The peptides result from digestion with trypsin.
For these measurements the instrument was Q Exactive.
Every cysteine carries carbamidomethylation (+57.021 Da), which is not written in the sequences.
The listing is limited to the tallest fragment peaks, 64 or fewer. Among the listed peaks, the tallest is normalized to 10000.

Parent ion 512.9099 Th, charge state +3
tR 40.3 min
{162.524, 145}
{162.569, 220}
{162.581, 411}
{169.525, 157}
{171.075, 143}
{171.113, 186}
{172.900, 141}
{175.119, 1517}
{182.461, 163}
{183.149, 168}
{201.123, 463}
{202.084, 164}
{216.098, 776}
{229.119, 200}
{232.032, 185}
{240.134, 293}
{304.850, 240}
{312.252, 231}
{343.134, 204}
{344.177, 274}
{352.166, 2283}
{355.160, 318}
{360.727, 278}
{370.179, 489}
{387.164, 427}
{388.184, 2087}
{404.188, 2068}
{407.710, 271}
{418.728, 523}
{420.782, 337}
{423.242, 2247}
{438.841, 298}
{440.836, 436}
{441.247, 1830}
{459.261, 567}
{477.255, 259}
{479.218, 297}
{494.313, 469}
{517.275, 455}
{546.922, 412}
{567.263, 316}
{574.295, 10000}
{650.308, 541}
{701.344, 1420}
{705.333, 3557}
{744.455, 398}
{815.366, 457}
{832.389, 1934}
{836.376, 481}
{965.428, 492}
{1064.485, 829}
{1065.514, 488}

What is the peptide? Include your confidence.
TNEKVEMMGLNDR (confident)

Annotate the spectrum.
int GL at 171.113 | y1+ at 175.119 | int VE-CO at 201.123 | b2+ at 216.098 | int VE at 229.119 | y3-NH3+ at 387.164 | y3+ at 404.188 | y4+ at 517.275 | b10++ at 567.263 | y5+ at 574.295 | b6+ at 701.344 | y6+ at 705.333 | b7-NH3+ at 815.366 | b7+ at 832.389 | y7+ at 836.376 | y8+ at 965.428 | y9+ at 1064.485

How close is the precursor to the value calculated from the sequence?
Error in ppm: +0.4 (calculated m/z 512.9097).

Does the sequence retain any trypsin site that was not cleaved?
No cut occurred after K4, so the count is 1.